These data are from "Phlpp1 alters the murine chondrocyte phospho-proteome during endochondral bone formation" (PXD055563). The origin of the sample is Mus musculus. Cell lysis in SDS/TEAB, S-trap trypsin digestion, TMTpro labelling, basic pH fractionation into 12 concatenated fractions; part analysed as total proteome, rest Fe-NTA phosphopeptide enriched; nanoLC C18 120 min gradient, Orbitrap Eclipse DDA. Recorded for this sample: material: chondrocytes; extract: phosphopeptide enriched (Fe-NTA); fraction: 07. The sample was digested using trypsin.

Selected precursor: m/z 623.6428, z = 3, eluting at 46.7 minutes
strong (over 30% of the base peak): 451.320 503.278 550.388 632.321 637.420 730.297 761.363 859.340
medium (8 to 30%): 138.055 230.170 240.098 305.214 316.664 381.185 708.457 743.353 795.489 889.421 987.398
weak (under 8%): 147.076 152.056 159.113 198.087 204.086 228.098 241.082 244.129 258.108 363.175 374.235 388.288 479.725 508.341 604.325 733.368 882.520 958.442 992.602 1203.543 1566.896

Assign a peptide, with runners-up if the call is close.
1. [+304.2071]-S[+79.9663]EEEQSSASVK[+304.2071] (99%)

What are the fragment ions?
y1+ 451.32 | y3+ 637.42 | b3-H3PO4+ 632.32 | b4-H3PO4+ 761.36 | b4+ 859.34 | y2+ 550.39 | b2-H3PO4+ 503.28 | b3+ 730.30 | b5-H3PO4+ 889.42 | y4+ 708.46 | whole tag 305.21 | EQ-H2O internal 240.10 | y5+ 795.49 | b5+ 987.40 | y6+ 882.52 | EQ internal 258.11

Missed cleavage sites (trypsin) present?
It has none.

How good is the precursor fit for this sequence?
Compared with the calculated m/z (623.6427), the error amounts to +0.2 ppm.

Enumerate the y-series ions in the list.
y1, y2, y3, y4, y5 and y6.